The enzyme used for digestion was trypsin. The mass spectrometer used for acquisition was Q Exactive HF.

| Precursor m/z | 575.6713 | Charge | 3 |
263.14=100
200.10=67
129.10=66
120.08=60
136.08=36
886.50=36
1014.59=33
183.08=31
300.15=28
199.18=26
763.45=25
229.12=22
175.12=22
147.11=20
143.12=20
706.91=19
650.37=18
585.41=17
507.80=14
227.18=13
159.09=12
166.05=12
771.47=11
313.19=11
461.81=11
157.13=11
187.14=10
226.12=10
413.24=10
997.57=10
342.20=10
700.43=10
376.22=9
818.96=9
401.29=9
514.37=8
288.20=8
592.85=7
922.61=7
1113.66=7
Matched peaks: y1 at 175.12; y2 at 288.20; y3 at 401.29; y4 at 514.37; y5 at 585.41; y6 at 700.43; y7 at 771.47; y8 at 886.50; y9 at 1014.59; y9(2+) at 507.80; y10 at 1113.66; y11(2+) at 592.85; y12(2+) at 650.37; y13(2+) at 706.91; y14(2+) at 763.45; b2 at 200.10; b3 at 313.19; y9-NH3 at 997.57; y15-NH3(2+) at 818.96; b2-NH3 at 183.08; internal LL-CO at 199.18; internal LL at 227.18; internal LD at 229.12; internal LDA at 300.15; internal LLD at 342.20; internal LLDA at 413.24
Candidate peptides:
1) AQLLDAVKDADALIIR (99%)
Calculated mass: 1723.9832 Da; Mass error: +5.1 ppm; Cleavages seen: 14 of 15; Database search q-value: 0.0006; Observed mass: 1723.992 Da